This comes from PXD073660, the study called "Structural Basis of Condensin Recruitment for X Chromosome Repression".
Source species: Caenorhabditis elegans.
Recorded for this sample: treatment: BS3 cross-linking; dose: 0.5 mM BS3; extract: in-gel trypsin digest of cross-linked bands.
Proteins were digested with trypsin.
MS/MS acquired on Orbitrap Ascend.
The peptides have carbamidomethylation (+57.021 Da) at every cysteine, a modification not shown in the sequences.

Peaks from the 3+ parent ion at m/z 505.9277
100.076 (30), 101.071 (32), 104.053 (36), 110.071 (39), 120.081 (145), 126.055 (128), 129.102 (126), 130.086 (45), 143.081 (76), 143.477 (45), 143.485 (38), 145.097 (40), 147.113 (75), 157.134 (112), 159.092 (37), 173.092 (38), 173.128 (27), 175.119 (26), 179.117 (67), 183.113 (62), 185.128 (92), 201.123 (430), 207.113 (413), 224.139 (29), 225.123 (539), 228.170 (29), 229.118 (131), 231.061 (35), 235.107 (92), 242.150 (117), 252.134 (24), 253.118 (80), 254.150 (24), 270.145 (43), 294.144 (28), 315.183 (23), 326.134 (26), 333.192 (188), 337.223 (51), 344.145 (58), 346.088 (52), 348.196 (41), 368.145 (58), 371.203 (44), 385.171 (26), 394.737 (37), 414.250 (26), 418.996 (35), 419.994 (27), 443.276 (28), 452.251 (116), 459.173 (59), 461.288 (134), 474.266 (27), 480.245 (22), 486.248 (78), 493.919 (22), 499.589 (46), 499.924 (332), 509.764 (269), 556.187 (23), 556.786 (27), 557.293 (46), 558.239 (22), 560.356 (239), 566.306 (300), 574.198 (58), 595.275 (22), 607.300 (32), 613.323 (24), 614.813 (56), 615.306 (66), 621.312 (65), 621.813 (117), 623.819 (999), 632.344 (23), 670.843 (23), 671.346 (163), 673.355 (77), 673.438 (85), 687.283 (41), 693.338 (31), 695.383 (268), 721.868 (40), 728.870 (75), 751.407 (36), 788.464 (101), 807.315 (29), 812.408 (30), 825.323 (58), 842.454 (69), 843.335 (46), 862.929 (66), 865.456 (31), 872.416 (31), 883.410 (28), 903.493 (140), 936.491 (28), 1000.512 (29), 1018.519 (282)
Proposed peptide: (ac)-QVDLDDDIVKWK, 80%
Annotation: y1 at 147.113 | y2 at 333.192 | y3 at 461.288 | y4 at 560.356 | y5 at 673.438 | y5++ at 337.223 | y6 at 788.464 | y6++ at 394.737 | y7 at 903.493 | y7++ at 452.251 | y8 at 1018.519 | y8++ at 509.764 | y9++ at 566.306 | y10++ at 623.819 | y11++ at 673.355 | b2 at 270.145 | b3 at 385.171 | b7 at 843.335 | y1-H2O at 129.102 | y1-NH3 at 130.086 | y2-H2O at 315.183 | y3-H2O at 443.276 | y8-H2O at 1000.512 | y10-H2O++ at 614.813 | y10-NH3++ at 615.306 | b2-H2O at 252.134 | b2-NH3 at 253.118 | b3-NH3 at 368.145 | b4-H2O at 480.245 | b5-H2O at 595.275 | b7-H2O at 825.323 | a1 at 143.081 | a2 at 242.150 | prec-H2O+++ at 499.924 | int. DL-CO at 201.123 | int. VK at 228.170 | int. DL at 229.118 | int. DD at 231.061 | int. DLD at 344.145 | int. DDD at 346.088 | int. VKW at 414.250 | int. DLDD at 459.173 | immonium Q at 101.071 | immonium W at 159.092